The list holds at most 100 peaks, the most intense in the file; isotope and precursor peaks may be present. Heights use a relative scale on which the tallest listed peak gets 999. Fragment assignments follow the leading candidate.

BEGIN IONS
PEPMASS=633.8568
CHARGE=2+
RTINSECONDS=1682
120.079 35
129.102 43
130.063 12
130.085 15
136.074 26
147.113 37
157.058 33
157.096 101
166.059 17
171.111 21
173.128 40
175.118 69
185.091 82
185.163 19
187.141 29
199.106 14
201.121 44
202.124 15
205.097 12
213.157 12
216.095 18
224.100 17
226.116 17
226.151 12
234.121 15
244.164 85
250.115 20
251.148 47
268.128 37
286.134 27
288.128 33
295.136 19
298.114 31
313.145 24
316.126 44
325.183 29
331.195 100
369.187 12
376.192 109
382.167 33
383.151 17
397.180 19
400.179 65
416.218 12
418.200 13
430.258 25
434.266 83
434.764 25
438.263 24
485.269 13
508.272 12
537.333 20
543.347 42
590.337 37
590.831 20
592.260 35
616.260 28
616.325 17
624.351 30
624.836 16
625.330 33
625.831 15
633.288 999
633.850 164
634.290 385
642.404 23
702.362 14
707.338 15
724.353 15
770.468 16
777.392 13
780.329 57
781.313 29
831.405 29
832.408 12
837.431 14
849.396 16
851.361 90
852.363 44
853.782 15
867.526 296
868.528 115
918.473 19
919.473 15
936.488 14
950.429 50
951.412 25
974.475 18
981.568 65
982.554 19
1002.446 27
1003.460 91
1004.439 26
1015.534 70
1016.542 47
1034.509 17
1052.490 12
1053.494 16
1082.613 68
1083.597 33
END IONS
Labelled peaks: y(1)-H2O at 129.10; y(1)-NH3 at 130.09; y(1) at 147.11; a(2) at 157.10; b(2) at 185.09; y(2)-H2O at 226.15; y(2) at 244.16; b(3)-H2O at 268.13; b(3) at 286.13; internal PQV at 325.18; y(3) at 331.20; b(4)-H2O at 382.17; b(4)-NH3 at 383.15; b(4) at 400.18; y(4) at 430.26; y(8)²⁺ at 434.27; y(8)²⁺ isotope at 434.76; internal PQVLV at 537.33; y(5) at 543.35; y(11)²⁺ at 590.34; p²⁺ at 633.85; b(7)-NH3 at 707.34; b(7) at 724.35; y(7) at 770.47; y(8) at 867.53; y(8) isotope at 868.53; y(9) at 981.57; y(10) at 1082.61
Proposed peptide: SPTNPQVLVSPK
Reliability: very high, 99%
Modified residues: none
Chemical formula: C56H95N15O18
Calculated mass: 1265.6980 Da
Explained intensity: 33%
Cleavages seen: 10 of 11
Source protein: FH2 domain-containing protein (inft-2, Q19479)
Position in protein: 683-694
Species: Caenorhabditis elegans
Order taken from the database: Q6-V7

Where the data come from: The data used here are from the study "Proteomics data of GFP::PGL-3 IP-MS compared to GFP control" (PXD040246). Sample organism: Caenorhabditis elegans. Conditions of this sample: material: embryos; treatment: heat stress (26 °C); extract: GFP-Trap immunoprecipitation. Digestion: trypsin. Run on Orbitrap Exploris 480, fragmented with HCD.